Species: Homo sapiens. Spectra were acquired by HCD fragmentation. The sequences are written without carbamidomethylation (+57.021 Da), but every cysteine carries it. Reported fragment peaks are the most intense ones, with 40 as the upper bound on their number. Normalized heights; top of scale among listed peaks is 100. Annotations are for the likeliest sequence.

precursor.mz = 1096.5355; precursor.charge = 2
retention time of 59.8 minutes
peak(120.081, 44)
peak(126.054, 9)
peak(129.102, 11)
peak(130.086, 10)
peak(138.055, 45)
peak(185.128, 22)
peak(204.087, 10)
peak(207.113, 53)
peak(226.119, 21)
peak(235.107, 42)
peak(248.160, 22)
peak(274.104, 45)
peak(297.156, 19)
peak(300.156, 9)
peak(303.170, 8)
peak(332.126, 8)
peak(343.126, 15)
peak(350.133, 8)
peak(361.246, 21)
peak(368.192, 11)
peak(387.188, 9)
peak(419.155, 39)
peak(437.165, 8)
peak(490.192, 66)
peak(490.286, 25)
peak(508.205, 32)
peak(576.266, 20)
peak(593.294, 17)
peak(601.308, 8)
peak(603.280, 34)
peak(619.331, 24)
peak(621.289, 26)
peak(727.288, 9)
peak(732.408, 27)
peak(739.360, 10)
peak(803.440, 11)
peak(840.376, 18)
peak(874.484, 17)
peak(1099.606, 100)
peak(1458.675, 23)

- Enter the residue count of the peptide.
  The peptide has 20 residues.

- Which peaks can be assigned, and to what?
  248.160 = y2 +TK, 361.246 = y3 +L, 490.286 = y4 +E, 619.331 = y5 +E, 732.408 = y6 +L, 803.440 = y7 +A, 874.484 = y8 +A, 1099.606 = y10 +PQ, 1458.675 = y13 +DED, 235.107 = b2 +SF, 437.165 = b4 +SD, 508.205 = b5 +A, 621.289 = b6 +L, 129.102 = y1-H2O, 130.086 = y1-NH3, 601.308 = y5-H2O, 419.155 = b4-H2O, 490.192 = b5-H2O, 603.280 = b6-H2O, 207.113 = a2, 593.294 = a6, 185.128 = internal-AL, 226.119 = internal-PQ, 274.104 = internal-SDA, 297.156 = internal-PQA, 300.156 = internal-DAL, 332.126 = internal-FSD-H2O, 350.133 = internal-FSD, 368.192 = internal-PQAA, 387.188 = internal-SDAL, 120.081 = imm F

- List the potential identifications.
  SFSDALIDEDPQAALEELTK - 98%

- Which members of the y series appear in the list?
  y2, y3, y4, y5, y6, y7, y8, y10 and y13.

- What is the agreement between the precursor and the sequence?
  Since the calculated m/z is 1096.5339, the error works out to +1.5 ppm.

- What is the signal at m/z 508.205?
  m/z 508.205 is b5: the first 5 residues (SFSDA), charge 1+.